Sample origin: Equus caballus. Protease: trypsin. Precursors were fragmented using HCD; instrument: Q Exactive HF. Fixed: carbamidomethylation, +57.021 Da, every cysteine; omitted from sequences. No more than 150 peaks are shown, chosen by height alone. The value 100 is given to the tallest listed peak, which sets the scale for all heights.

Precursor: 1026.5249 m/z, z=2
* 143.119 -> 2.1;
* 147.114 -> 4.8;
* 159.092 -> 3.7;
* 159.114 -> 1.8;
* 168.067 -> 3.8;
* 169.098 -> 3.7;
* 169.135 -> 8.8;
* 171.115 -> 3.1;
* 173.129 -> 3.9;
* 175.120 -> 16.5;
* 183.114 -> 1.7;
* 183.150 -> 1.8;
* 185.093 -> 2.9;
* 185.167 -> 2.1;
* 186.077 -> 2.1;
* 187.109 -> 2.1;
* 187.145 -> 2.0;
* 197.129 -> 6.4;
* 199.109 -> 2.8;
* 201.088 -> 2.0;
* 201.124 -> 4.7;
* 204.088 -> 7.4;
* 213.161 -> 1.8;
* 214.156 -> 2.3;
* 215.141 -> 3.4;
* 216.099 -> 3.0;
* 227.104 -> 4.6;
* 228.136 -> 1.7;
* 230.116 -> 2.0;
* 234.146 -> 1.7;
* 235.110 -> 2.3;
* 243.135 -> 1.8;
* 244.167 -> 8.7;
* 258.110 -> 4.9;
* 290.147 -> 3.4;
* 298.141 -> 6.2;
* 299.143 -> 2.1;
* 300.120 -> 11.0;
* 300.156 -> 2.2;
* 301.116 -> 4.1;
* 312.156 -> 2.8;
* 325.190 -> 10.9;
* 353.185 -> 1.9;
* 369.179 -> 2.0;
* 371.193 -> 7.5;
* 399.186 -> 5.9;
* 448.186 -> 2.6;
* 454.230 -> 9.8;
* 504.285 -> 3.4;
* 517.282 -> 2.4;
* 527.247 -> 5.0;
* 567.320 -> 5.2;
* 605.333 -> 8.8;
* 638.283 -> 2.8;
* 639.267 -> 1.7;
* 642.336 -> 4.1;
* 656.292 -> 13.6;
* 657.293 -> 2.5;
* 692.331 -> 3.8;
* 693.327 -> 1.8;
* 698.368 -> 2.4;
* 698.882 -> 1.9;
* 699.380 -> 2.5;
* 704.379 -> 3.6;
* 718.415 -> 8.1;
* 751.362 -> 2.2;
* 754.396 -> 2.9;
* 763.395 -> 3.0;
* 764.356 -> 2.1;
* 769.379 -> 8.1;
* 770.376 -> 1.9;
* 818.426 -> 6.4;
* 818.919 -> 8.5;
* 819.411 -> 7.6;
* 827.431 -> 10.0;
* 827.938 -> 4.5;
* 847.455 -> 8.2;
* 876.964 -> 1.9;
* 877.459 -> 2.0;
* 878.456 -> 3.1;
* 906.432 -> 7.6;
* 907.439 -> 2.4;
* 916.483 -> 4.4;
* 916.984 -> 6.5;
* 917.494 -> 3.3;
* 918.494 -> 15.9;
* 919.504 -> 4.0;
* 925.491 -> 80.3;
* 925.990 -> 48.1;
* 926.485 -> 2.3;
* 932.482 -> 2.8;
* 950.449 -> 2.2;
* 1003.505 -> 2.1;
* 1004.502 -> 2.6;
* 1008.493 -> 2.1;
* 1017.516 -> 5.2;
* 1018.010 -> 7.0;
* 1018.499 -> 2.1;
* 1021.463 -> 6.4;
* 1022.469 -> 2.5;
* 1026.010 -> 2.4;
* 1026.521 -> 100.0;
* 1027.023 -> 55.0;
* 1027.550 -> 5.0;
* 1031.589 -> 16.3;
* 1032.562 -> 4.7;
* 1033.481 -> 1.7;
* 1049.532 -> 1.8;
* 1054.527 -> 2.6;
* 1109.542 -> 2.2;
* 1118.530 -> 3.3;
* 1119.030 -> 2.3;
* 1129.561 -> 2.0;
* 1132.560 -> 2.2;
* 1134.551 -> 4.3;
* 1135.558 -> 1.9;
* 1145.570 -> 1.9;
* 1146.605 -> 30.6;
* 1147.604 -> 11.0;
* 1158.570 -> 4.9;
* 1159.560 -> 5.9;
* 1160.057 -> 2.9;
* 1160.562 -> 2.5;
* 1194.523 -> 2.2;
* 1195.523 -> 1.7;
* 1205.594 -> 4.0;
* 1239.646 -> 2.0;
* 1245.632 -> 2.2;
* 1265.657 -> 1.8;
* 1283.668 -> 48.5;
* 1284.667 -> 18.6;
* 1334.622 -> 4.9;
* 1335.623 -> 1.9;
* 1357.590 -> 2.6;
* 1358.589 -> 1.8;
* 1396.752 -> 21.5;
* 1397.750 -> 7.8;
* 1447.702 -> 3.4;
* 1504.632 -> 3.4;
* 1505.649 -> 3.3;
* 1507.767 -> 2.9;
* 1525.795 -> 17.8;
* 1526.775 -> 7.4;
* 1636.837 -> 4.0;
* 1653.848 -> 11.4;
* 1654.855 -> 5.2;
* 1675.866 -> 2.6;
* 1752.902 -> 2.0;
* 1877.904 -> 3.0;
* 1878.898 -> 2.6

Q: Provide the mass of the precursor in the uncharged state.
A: By the relation M = (m/z − 1.00728) × 2, M is 2051.035 Da.

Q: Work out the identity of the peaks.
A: 169.135 [internal PV-CO], 175.120 [y(1)], 187.145 [internal IT-CO], 197.129 [internal PV], 201.088 [internal AE], 215.141 [internal IT], 228.136 [internal VQ], 230.116 [internal QE-CO], 243.135 [internal EL], 258.110 [internal QE], 290.147 [y(2)], 300.120 [b(3)], 300.156 [internal DLA], 312.156 [internal DPV], 325.190 [internal PVQ], 371.193 [a(4)], 399.186 [b(4)], 454.230 [internal PVQE], 504.285 [y(4)], 527.247 [b(5)], 567.320 [internal PVQEL], 605.333 [y(5)], 638.283 [b(6)-H2O], 639.267 [b(6)-NH3], 642.336 [y(11)²⁺], 656.292 [b(6)], 657.293 [b(6) isotope], 698.882 [y(12)²⁺], 699.380 [y(12)²⁺ isotope], 704.379 [internal PVQELH], 718.415 [y(6)], 751.362 [b(7)-H2O], 754.396 [y(13)-H2O²⁺], 763.395 [y(13)²⁺], 769.379 [b(7)], 770.376 [b(7) isotope], 818.426 [y(14)-H2O²⁺], 818.919 [y(14)-NH3²⁺], 827.431 [y(14)²⁺], 827.938 [y(14)²⁺ isotope], 847.455 [y(7)], 876.964 [y(15)²⁺], 877.459 [y(15)²⁺ isotope], 906.432 [b(8)], 907.439 [b(8) isotope], 916.483 [y(16)-H2O²⁺], 916.984 [y(16)-NH3²⁺], 917.494 [y(16)-NH3²⁺ isotope], 918.494 [y(8)], 919.504 [y(8) isotope], 925.491 [y(16)²⁺], 925.990 [y(16)²⁺ isotope], 926.485 [y(16)²⁺ 2nd isotope], 1017.516 [precursor-H2O²⁺], 1018.010 [precursor-H2O²⁺ isotope], 1021.463 [b(9)], 1022.469 [b(9) isotope], 1026.521 [precursor²⁺], 1027.023 [precursor²⁺ isotope], 1031.589 [y(9)], 1134.551 [b(10)], 1135.558 [b(10) isotope], 1146.605 [y(10)], 1147.604 [y(10) isotope], 1205.594 [b(11)], 1265.657 [y(11)-H2O], 1283.668 [y(11)], 1284.667 [y(11) isotope], 1334.622 [b(12)], 1335.623 [b(12) isotope], 1396.752 [y(12)], 1397.750 [y(12) isotope], 1447.702 [b(13)], 1507.767 [y(13)-H2O], 1525.795 [y(13)], 1636.837 [y(14)-NH3], 1653.848 [y(14)], 1654.855 [y(14) isotope], 1752.902 [y(15)], 1877.904 [b(17)], 1878.898 [b(17) isotope]

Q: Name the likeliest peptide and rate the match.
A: SDPVQELHDLAEITTLDR - confident, 99%

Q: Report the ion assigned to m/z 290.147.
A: Peak at m/z 290.147, assigned y(2): the last 2 residues (DR), charge 1+.